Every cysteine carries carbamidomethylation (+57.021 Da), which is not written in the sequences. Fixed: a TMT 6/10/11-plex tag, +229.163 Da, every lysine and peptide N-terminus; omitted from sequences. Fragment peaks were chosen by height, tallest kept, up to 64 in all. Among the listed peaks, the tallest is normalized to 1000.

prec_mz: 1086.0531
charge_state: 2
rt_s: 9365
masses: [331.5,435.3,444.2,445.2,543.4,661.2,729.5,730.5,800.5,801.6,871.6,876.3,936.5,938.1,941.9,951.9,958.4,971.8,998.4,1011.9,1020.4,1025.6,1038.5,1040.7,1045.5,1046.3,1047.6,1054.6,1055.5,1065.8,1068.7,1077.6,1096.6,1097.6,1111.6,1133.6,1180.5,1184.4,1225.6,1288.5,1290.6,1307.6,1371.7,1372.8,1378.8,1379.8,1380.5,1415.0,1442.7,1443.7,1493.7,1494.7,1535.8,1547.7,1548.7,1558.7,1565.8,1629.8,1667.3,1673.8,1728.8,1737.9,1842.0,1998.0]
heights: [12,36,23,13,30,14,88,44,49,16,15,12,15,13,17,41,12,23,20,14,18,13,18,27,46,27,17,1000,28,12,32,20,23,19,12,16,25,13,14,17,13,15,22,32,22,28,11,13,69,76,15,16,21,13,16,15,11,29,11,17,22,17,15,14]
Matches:
* TIVADAM(ox)QGPAAYSDLFR: 90%
Modifications: oxidation on M7
Monoisotopic mass: 2170.0931 Da
Backbone bonds with an ion: 5 of 17
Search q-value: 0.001
Source protein: E3 ubiquitin-protein ligase RNF213 (RNF213, Q63HN8)
Precursor neutral mass: 2170.092 Da
Stretches of unproven order: T1-I2, A4-D5, A6-Q8, G9-D15, L16-R18
Explained peaks: 435.3 [y3]; 1096.6 [y10]; 1442.7 [y13]; 444.2 [b2]; 543.4 [b3]; 729.5 [b5]; 730.5 [b5 isotope]; 1097.6 [y10 isotope]; 1443.7 [y13 isotope]

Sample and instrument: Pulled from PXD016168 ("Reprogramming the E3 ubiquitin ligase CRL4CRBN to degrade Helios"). The origin of the sample is Homo sapiens. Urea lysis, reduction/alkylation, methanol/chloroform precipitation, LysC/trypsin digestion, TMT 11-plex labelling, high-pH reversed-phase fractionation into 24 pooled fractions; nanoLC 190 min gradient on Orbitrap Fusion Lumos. Sample details: run type: fraction series; strain: Jurkat; material: cells; health: T-cell acute lymphoblastic leukemia cell line; time: 4 hours; tmt channels: vehicle (DMSO) x3, ALV1 1 µM, ALV2 1 µM; fraction: 23. Digestion enzyme: trypsin. Mass spectrometer: Orbitrap Fusion Lumos. Fragmentation method: CID. Fragment tolerance: 0.5 m/z.